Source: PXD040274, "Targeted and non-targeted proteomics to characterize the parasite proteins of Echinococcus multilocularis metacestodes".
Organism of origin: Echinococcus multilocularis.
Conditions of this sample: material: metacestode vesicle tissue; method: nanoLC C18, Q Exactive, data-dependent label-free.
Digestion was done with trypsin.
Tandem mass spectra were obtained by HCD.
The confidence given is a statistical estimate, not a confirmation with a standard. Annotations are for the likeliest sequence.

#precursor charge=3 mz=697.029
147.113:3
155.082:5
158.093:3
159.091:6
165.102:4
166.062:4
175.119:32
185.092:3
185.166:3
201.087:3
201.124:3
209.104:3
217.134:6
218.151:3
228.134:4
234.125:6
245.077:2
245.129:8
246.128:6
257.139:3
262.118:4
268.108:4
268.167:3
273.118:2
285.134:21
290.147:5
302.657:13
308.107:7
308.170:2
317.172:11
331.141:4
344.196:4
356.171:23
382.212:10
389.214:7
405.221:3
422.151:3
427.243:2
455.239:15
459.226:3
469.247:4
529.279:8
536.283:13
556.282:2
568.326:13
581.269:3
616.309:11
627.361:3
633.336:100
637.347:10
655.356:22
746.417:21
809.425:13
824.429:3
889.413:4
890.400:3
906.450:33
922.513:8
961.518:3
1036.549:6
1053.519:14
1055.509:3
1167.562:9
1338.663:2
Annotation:
- 175.119: y1
- 290.147: y2
- 389.214: y3
- 536.283: y4
- 633.336: y5
- 317.172: y5++
- 746.417: y6
- 906.450: y7
- 1053.519: y8
- 1167.562: y9
- 285.134: b2
- 356.171: b3
- 455.239: b4
- 568.326: b5
- 655.356: b6
- 809.425: b8
- 405.221: b8++
- 922.513: b9
- 1036.549: b10
- 158.093: y1-NH3
- 273.118: y2-NH3
- 616.309: y5-NH3
- 308.170: y5-H2O++
- 889.413: y7-NH3
- 637.347: b6-H2O
- 257.139: a2
- 427.243: a4
- 627.361: a6
- 155.082: internal-PG
- 185.092: internal-SP
- 201.124: internal-LS
- 209.104: internal-HA
- 217.134: internal-PF-CO
- 228.134: internal-LN
- 234.125: internal-NF-CO
- 245.129: internal-PF
- 262.118: internal-NF
- 268.167: internal-PGL
- 308.107: internal-FC(cam)
- 344.196: internal-PFV
- 382.212: internal-PGLN
- 422.151: internal-NFC(cam)
- 459.226: internal-PFVD
- 529.279: internal-PGLNF
Suggested sequence: FHAVLSPGLNFC(cam)IPFVDR
ID confidence: 0.99
Chemical formula: C98H145N25O24S | Cleavages seen: 15 of 17 | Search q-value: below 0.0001 | Protein match: Stomatin protein 2 (EmuJ_000951400, A0A068YHZ2) | Protein positions: 48-65 | Species: Echinococcus multilocularis | Measured neutral mass: 2088.065 Da